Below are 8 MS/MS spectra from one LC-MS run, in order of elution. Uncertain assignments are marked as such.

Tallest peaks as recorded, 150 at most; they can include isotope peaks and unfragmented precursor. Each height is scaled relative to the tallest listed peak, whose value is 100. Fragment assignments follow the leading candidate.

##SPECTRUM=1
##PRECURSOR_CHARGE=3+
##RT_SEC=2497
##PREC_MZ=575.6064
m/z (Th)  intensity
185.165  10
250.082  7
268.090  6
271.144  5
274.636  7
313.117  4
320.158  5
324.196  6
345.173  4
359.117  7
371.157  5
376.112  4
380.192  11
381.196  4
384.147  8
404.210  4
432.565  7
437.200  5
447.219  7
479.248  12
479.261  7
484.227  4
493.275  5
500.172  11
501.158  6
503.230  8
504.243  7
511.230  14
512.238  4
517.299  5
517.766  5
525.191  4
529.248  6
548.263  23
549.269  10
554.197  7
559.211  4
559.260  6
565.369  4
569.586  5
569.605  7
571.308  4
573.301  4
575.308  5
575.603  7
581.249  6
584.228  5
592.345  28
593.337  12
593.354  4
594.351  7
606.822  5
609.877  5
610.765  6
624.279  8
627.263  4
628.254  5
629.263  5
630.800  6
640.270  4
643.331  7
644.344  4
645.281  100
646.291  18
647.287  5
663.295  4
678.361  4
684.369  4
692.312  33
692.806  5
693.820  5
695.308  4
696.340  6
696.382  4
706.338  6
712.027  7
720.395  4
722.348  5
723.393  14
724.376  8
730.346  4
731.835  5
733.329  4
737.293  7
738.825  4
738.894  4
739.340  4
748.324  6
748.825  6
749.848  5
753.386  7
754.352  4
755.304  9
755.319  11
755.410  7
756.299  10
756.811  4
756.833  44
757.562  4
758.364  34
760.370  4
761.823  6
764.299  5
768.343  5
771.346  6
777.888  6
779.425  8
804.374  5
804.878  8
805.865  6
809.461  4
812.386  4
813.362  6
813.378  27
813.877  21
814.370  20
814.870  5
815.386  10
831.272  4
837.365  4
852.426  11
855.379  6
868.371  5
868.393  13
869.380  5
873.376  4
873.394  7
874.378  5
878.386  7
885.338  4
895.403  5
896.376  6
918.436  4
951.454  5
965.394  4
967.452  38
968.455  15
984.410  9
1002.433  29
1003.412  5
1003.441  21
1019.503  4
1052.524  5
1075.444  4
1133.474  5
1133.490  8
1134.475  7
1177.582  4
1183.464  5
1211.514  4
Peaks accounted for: 447.219 y4, 548.263 y5 +T, 274.636 y5^2+, 645.281 y6 +D(-18.01), 758.364 y7 +L, 873.394 y8 +D, 437.200 y8^2+, 1002.433 y9 +E, 1133.474 y10 +M, 692.312 y12^2+ +HI, 756.833 y13^2+ +E, 813.378 y14^2+ +I, 479.261 b4, 592.345 b5 +I, 852.426 b7 +ME, 967.452 b8 +D, 484.227 b8^2+, 628.254 y6-17, 855.379 y8-18, 748.324 y13-17^2+, 804.374 y14-18^2+, 630.800 b11-18^2+, 185.165 a2, 569.605 precursor-18^3+, 380.192 internal IEH, 493.275 internal IEHI, 511.230 internal EHIM, 381.196 internal IEH isotope, 512.238 internal EHIM isotope, 549.269 y5 isotope, 748.825 y13-17^2+ isotope, 804.878 y14-18^2+ isotope, 813.877 y14^2+ isotope, 968.455 b8 isotope, 1003.441 y9 isotope, 1134.475 y10 isotope
Peptide matches:
  VIEHIMEDLD(-18.01)TNADK (confidence 0.90)
Elemental formula: C73H117N19O27S
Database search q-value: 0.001

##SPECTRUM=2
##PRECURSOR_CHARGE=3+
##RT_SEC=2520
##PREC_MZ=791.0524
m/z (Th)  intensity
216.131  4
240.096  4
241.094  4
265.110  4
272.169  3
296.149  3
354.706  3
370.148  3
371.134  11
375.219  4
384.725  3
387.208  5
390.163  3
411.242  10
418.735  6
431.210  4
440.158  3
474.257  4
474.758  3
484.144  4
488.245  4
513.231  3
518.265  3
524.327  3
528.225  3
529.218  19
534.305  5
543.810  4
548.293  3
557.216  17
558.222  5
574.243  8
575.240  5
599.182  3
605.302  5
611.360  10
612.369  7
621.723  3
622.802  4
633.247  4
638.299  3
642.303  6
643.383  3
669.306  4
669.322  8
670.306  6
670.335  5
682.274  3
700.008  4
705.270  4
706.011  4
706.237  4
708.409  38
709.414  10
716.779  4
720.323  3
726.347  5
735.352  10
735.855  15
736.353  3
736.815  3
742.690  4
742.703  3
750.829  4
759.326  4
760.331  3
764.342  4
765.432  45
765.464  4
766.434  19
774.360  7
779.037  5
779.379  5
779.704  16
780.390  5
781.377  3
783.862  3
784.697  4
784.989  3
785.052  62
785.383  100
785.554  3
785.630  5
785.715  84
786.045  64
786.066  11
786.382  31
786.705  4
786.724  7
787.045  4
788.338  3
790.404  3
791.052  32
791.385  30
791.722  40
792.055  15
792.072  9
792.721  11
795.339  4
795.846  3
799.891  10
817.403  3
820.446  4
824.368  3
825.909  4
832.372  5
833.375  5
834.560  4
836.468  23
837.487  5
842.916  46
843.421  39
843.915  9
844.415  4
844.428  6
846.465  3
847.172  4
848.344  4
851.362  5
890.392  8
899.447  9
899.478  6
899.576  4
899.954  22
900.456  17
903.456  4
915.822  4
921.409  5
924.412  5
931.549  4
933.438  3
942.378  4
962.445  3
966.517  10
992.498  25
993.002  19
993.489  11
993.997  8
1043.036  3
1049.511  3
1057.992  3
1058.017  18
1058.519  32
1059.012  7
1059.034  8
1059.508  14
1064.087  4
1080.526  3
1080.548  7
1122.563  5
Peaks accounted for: 411.242 y3 +VHR, 524.327 y4 +I, 611.360 y5 +S, 708.409 y6 +P, 354.706 y6^2+, 765.432 y7 +G, 836.468 y8 +A, 418.735 y8^2+, 1080.548 y10 +DE, 735.352 y13^2+ +PEY, 842.916 y15^2+ +SK, 899.447 y16^2+ +I, 992.498 y17^2+ +W, 1058.017 y18^2+ +M, 574.243 b4, 774.360 b6 +IS, 832.372 b14^2+, 924.412 b16^2+ +PS, 474.257 y9-18^2+, 726.347 y13-18^2+, 1049.511 y18-17^2+, 240.096 b2-17, 370.148 b3-18, 371.134 b3-17, 557.216 b4-17, 669.322 b5-18, 670.306 b5-17, 759.326 b12-18^2+, 795.339 b13-17^2+, 785.052 precursor-18^3+, 785.383 precursor-17^3+, 791.052 precursor^3+, 390.163 internal PEY, 431.210 internal MWI, 534.305 internal PSIVH, 705.270 internal PEYDEA, 474.758 y9-18^2+ isotope, 558.222 b4-17 isotope, 612.369 y5 isotope, 709.414 y6 isotope, 735.855 y13^2+ isotope, 736.353 y13^2+ 2nd isotope, 766.434 y7 isotope, 785.715 precursor-17^3+ isotope, 786.045 precursor-17^3+ 2nd isotope, 786.382 precursor-17^3+ 3rd isotope, 791.385 precursor^3+ isotope, 791.722 precursor^3+ 2nd isotope, 792.055 precursor^3+ 3rd isotope, 795.846 b13-17^2+ isotope, 843.421 y15^2+ isotope, 843.915 y15^2+ 2nd isotope, 844.415 y15^2+ 3rd isotope, 993.002 y17^2+ isotope, 1058.519 y18^2+ isotope
Peptide matches:
  QQMWISKPEYDEAGPSIVHR (confidence 0.99)
Elemental formula: C105H159N29O32S
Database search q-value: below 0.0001

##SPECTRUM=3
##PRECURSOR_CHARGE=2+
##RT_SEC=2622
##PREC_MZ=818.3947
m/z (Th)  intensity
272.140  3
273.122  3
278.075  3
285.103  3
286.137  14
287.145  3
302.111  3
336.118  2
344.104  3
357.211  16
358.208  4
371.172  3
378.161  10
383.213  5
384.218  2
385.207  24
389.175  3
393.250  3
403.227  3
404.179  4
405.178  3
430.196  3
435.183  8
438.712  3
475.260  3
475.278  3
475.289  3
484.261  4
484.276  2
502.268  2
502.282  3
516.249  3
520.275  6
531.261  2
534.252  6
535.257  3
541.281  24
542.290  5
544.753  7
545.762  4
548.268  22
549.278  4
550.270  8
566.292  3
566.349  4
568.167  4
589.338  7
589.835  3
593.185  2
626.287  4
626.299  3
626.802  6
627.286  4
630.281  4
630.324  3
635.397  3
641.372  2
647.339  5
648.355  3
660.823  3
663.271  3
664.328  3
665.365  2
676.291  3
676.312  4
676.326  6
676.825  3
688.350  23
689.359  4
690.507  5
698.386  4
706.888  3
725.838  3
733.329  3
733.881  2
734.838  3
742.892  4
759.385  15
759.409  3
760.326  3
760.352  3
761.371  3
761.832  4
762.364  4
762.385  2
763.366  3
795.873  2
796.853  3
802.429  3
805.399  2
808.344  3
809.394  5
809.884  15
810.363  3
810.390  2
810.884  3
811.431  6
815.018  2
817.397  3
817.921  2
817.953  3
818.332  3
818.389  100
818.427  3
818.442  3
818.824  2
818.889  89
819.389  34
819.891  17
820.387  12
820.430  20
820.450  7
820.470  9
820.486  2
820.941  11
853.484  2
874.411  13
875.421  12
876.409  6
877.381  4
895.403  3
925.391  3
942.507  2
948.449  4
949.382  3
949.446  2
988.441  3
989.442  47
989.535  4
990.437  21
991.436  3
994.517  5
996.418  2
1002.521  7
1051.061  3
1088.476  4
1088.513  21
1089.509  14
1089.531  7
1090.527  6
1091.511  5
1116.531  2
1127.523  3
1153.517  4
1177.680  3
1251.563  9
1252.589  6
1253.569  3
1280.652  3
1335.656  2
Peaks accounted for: 383.213 y3 +AHR, 484.261 y4 +T, 541.281 y5 +G, 688.350 y6 +F, 759.385 y7 +A, 874.411 y8 +D, 989.442 y9 +N(+0.98), 1088.513 y10 +V, 544.753 y10^2+, 1251.563 y11 +Y, 626.287 y11^2+, 733.329 y13^2+ +DV, 761.832 y14^2+ +G, 286.137 b3 +LGD, 385.207 b4 +V, 548.268 b5 +Y, 647.339 b6 +V, 762.364 b7 +N(+0.98), 877.381 b8 +D, 1253.569 b12, 357.211 a4, 520.275 a5, 809.394 precursor-18^2+, 809.884 precursor-17^2+, 818.389 precursor^2+, 378.161 internal DVY, 435.183 internal GDVY, 384.218 y3 isotope, 689.359 y6 isotope, 763.366 b7 isotope, 810.390 precursor-17^2+ isotope, 875.421 y8 isotope, 990.437 y9 isotope, 991.436 y9 2nd isotope, 1089.509 y10 isotope
Peptide matches:
  LGDVYVN(+0.98)DAFGTAHR (confidence 0.99)
Elemental formula: C72H106N20O24
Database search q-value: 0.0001

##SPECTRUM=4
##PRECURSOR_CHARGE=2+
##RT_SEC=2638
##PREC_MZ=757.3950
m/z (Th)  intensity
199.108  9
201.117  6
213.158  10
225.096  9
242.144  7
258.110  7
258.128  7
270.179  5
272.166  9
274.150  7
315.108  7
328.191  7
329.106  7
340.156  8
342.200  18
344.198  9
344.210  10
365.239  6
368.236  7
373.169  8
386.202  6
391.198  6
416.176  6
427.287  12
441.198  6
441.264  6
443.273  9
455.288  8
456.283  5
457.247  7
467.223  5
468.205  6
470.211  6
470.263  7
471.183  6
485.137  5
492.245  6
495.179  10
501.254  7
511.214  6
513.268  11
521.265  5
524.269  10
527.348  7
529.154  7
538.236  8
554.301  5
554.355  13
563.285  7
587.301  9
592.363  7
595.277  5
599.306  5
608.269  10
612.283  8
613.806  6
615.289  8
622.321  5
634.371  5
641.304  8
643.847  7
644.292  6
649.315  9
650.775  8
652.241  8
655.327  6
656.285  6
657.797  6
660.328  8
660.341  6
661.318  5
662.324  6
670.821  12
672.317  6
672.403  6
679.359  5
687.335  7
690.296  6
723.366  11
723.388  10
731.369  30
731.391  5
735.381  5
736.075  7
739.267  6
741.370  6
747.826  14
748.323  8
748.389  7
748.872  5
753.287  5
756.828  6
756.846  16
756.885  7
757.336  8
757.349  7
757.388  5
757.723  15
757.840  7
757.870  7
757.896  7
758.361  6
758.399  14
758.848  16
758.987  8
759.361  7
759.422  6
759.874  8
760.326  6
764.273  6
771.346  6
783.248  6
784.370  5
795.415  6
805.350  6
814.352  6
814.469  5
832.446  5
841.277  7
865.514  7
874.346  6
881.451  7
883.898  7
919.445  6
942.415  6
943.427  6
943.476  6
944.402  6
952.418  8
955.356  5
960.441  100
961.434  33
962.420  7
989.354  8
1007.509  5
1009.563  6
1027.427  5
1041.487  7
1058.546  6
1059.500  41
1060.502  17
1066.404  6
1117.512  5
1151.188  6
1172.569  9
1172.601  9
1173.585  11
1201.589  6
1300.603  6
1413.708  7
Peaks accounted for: 660.328 y6, 731.369 y7 +A, 960.441 y9 +NN(+0.98), 1059.500 y10 +V, 1172.601 y11 +L, 342.200 b3 +LDI, 455.288 b4 +L, 554.355 b5 +V, 373.169 y3-17, 942.415 y9-18, 943.427 y9-17, 1041.487 y10-18, 748.389 precursor-18^2+, 748.872 precursor-17^2+, 1060.502 y10 isotope
Peptide matches:
  LDILVNN(+0.98)AGVNNEK (confidence 0.50)
  LDILVN(+0.98)NAGVNNEK (confidence 0.20)
  something else (confidence 0.30)

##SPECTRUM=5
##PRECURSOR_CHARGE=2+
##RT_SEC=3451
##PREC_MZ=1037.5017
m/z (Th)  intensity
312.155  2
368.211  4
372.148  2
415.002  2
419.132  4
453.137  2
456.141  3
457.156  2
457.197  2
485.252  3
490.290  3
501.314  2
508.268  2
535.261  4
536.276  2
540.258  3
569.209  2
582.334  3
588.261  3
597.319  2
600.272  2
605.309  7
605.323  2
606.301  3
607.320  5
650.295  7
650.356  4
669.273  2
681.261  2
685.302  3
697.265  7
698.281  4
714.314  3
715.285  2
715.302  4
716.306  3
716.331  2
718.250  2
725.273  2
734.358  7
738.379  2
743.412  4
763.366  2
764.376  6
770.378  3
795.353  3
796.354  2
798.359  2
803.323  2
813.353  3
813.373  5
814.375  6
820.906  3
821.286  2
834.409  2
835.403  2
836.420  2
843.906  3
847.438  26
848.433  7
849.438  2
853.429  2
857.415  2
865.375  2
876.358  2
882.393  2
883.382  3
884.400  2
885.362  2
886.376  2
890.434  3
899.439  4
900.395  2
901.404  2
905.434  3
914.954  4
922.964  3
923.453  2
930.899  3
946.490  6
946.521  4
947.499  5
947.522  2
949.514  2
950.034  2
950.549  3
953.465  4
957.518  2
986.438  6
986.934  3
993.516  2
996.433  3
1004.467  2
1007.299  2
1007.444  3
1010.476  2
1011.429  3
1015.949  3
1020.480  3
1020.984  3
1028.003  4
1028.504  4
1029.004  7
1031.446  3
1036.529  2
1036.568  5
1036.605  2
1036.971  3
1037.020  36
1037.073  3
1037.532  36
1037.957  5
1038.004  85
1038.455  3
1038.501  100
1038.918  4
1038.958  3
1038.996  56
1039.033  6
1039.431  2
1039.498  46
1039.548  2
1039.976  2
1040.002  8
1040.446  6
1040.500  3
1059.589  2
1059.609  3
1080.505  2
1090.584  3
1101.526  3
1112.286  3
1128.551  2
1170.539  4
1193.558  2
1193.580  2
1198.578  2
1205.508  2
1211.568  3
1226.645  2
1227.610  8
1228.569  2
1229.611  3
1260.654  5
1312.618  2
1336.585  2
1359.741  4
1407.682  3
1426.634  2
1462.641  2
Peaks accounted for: 490.290 y4, 605.309 y5 +D, 734.358 y6 +E, 847.438 y7 +I, 946.521 y8 +V, 1059.609 y9 +L, 1260.654 y11 +SN, 1359.741 y12 +V, 922.964 y16^2+, 600.272 b5, 714.314 b6 +N, 813.373 b7 +V, 900.395 b8 +S, 857.415 y15-17^2+, 795.353 b7-18, 882.393 b8-18, 883.382 b8-17, 996.433 b9-18, 1028.003 precursor-18^2+, 1037.020 precursor^2+, 796.354 b7-18 isotope, 814.375 b7 isotope, 901.404 b8 isotope, 947.522 y8 isotope, 1028.504 precursor-18^2+ isotope, 1029.004 precursor-18^2+ 2nd isotope
Peptide matches:
  VENQENVSNLVIEDTELK isolated at M+1 (confidence 0.65)
  VENQEN(+0.98)VSNLVIEDTELK (confidence 0.20)
  something else (confidence 0.15)

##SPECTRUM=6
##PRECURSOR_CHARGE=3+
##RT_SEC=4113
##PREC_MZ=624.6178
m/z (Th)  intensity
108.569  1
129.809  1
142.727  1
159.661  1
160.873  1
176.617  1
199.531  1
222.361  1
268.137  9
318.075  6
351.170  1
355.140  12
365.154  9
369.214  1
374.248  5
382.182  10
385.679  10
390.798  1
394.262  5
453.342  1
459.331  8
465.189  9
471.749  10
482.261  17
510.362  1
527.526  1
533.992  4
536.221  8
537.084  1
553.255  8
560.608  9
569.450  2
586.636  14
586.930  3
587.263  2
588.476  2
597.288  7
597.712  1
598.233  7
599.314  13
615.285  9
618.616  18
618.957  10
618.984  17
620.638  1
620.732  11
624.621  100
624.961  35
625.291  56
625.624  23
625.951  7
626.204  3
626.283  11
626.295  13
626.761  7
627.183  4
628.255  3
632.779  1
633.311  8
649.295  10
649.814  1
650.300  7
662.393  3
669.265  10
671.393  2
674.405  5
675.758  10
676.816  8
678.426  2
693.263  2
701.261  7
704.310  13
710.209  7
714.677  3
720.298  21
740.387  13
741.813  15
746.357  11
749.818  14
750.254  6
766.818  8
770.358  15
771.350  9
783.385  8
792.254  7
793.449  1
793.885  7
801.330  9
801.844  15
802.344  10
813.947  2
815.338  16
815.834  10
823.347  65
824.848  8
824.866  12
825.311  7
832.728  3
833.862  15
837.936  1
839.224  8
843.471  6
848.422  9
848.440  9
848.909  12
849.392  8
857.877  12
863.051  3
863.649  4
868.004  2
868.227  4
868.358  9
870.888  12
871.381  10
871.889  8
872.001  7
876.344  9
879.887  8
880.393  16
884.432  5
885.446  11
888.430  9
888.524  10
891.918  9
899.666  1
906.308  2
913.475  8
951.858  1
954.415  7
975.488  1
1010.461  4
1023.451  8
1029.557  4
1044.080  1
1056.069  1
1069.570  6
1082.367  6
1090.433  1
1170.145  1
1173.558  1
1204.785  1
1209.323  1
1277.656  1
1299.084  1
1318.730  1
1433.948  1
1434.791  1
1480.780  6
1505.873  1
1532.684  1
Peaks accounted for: none
Peptide matches: unidentified

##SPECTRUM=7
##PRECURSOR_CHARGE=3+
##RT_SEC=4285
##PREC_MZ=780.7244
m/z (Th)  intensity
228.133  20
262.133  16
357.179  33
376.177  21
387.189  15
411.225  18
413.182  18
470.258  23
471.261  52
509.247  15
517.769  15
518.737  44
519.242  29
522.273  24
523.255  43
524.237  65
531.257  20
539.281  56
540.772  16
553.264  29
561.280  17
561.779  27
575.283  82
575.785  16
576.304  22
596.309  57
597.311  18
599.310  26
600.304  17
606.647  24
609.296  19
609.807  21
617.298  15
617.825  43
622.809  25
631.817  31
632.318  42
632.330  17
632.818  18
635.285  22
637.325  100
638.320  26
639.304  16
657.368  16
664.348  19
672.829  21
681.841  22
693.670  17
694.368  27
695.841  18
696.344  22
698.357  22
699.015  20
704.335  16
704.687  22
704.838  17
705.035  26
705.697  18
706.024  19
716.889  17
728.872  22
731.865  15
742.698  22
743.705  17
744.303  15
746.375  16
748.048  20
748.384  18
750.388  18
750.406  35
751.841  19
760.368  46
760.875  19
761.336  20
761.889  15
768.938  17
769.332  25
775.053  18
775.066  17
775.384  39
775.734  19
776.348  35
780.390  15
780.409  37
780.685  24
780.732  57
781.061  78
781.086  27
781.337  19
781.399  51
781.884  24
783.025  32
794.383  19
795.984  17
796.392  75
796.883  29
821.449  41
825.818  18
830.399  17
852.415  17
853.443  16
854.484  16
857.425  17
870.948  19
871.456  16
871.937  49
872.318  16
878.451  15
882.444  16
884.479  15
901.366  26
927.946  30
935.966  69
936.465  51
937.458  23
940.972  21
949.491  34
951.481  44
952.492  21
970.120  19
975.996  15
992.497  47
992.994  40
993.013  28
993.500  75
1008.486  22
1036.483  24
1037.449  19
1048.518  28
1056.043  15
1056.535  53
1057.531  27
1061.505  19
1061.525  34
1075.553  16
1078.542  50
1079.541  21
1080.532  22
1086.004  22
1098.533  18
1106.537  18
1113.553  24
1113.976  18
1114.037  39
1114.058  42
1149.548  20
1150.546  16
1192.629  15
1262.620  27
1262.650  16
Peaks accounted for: 524.237 y4, 637.325 y5 +I, 750.406 y6 +L, 821.449 y7 +A, 411.225 y7^2+, 1078.542 y9 +QE, 596.309 y10^2+ +I, 716.889 y12^2+ +QL, 935.966 y16^2+, 992.497 y17^2+ +L, 1056.535 y18^2+ +Q, 1114.058 y19^2+ +D, 357.179 b3 +IDQ, 470.258 b4 +L, 599.310 b5 +E, 1036.483 b9, 518.737 b9^2+, 1149.548 b10 +L, 575.283 b10^2+, 1262.620 b11 +I, 631.817 b11^2+, 695.841 b12^2+ +Q, 760.368 b13^2+ +E, 1061.505 y9-17, 531.257 y9-17^2+, 638.320 b6-18, 639.304 b6-17, 622.809 b11-18^2+, 775.053 precursor-17^3+, 780.732 precursor^3+, 519.242 b9^2+ isotope, 575.785 b10^2+ isotope, 632.318 b11^2+ isotope, 632.818 b11^2+ 2nd isotope, 696.344 b12^2+ isotope, 760.875 b13^2+ isotope, 775.384 precursor-17^3+ isotope, 781.061 precursor^3+ isotope, 781.399 precursor^3+ 2nd isotope, 936.465 y16^2+ isotope, 992.994 y17^2+ isotope, 993.500 y17^2+ 2nd isotope, 1079.541 y9 isotope, 1150.546 b10 isotope
Peptide matches:
  IDQLEGDHQLIQEALIFDN(+0.98)K (confidence 0.95)
Elemental formula: C103H162N26O36
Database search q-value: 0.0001

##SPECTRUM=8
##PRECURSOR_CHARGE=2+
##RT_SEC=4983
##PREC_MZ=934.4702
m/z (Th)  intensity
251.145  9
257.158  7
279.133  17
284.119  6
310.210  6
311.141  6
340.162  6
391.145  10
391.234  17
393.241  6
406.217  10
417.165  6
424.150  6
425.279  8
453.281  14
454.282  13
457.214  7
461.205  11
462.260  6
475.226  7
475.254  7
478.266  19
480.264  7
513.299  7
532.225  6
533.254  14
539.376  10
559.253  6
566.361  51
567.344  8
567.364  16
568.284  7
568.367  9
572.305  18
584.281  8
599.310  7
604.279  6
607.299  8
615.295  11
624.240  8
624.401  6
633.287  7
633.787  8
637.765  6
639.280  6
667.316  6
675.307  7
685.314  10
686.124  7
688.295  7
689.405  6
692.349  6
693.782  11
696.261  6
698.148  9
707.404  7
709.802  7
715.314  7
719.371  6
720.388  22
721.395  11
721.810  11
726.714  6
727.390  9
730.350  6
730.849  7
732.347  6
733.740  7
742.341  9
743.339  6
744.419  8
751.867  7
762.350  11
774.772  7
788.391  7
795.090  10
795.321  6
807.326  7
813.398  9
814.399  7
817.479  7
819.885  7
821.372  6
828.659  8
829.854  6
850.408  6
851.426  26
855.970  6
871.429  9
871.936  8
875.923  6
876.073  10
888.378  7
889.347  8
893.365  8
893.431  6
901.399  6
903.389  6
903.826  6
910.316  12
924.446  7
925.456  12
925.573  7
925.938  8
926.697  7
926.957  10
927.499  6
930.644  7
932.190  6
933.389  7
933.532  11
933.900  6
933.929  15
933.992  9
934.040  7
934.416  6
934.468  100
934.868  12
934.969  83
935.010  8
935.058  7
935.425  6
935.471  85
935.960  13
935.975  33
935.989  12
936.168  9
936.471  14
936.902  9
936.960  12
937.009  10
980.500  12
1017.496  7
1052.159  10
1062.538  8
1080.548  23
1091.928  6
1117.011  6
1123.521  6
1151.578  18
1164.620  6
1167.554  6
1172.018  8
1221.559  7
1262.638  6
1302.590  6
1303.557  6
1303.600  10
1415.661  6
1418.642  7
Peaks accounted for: 391.234 y3 +MIK, 478.266 y4 +S, 607.299 y5 +E, 720.388 y6 +L, 851.426 y7 +M, 1080.548 y9 +TQ, 1151.578 y10 +A, 1415.661 y12 +IC(+47.98), 257.158 b3 +AGK, 453.281 b5 +PV, 566.361 b6 +I, 788.391 b8 +C(+47.98)A, 1017.496 b10 +TQ, 1062.538 y9-18, 871.429 b9-18, 730.350 b14-18^2+, 925.456 precursor-18^2+, 925.938 precursor-17^2+, 934.468 precursor^2+, 310.210 internal PVI, 461.205 internal PVIC(+47.98), 633.287 internal PVIC(+47.98)AT, 567.364 b6 isotope, 568.367 b6 2nd isotope, 721.395 y6 isotope, 730.849 b14-18^2+ isotope, 934.969 precursor^2+ isotope
Peptide matches:
  AGKPVIC(+47.98)ATQMLESMIK (confidence 0.90)
Elemental formula: C78H138N20O26S3
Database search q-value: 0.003

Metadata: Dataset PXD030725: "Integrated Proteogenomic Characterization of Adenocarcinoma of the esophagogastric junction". Source organism: Homo sapiens. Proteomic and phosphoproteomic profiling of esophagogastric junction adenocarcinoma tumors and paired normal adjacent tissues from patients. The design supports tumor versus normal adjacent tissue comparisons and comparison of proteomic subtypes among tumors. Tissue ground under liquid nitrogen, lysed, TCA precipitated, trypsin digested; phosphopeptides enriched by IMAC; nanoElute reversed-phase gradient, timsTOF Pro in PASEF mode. Sample details: material: esophagogastric junction tissue. The proteins had been digested by trypsin.